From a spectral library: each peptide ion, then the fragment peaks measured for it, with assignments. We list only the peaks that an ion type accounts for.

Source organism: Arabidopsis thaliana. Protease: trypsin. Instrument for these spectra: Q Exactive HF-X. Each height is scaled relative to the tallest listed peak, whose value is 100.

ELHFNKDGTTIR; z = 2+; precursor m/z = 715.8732
110.072[56] <Imm-H>
215.139[16] <a2>
285.134[17] <int. HF>
362.182[36] <b3-H2O>
380.193[62] <b3>
547.320[57] <y5>
586.299[9] <y10-NH3++>
594.808[100] <y10++>
662.346[20] <y6>
706.868[50] <precursor-H2O++>
790.437[24] <y7>
904.481[76] <y8>
1051.552[99] <y9>
Posterior probability: 0.99

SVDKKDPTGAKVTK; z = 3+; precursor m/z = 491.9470
129.103[52] <y1-H2O>
130.087[8] <y1-NH3>
147.113[12] <y1>
159.113[100] <a2>
187.108[18] <b2>
244.130[19] <int. DK>
248.160[13] <y2>
337.179[8] <b6++>
347.231[6] <y3>
356.228[7] <int. GAKV>
401.245[15] <y8++>
455.261[7] <int. PTGAK>
485.944[6] <precursor-H2O+++>
486.278[7] <precursor-H2O+++ isotope>
487.251[11] <int. DKKD>
522.807[7] <y10++>
554.331[5] <int. PTGAKV>
558.325[5] <b5>
586.854[10] <y11++>
603.382[19] <y6>
635.359[7] <y12-H2O++>
644.368[20] <y12++>
664.359[5] <b13++>
673.348[20] <b6>
704.428[11] <y7>
783.470[7] <y8-H2O>
801.486[27] <y8>
916.508[9] <y9>
1044.611[6] <y10>
Posterior probability: 0.99